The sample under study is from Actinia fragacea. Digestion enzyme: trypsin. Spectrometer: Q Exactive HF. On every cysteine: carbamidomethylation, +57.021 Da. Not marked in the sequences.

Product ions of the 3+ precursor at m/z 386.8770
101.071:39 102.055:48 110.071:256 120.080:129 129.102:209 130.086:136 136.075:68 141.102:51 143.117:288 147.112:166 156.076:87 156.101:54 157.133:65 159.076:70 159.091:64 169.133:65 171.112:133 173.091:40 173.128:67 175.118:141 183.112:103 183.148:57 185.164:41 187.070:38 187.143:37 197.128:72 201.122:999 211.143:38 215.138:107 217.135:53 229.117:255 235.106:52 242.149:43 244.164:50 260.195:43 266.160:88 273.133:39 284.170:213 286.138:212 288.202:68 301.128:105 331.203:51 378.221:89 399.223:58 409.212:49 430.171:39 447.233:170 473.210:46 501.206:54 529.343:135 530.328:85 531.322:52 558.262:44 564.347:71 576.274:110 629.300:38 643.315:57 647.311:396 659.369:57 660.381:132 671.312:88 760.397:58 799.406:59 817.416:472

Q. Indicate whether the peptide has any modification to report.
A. No, nothing to report.

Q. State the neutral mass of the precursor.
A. The calculation (m/z − 1.00728) × 3 returns 1157.609 Da.

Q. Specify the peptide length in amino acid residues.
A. A total of 10 residues.

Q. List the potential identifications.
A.
1. IDIGIAEYHK [99%]

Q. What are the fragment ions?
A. 102.055 = immonium E, 110.071 = immonium H, 129.102 = y1-H2O+, 130.086 = y1-NH3+, 136.075 = immonium Y, 143.117 = internal IG-CO, 147.112 = y1+, 171.112 = internal IG, 201.122 = a2+, 229.117 = b2+, 242.149 = internal GIA, 266.160 = y2-H2O+, 273.133 = internal YH-CO, 284.170 = y2+, 286.138 = internal DIG, 301.128 = internal YH, 399.223 = b4+, 409.212 = y7++, 430.171 = internal EYH, 447.233 = y3+, 501.206 = internal AEYH, 558.262 = y4-H2O+, 576.274 = y4+, 629.300 = y5-H2O+, 647.311 = y5+, 760.397 = y6+, 799.406 = y7-H2O+, 817.416 = y7+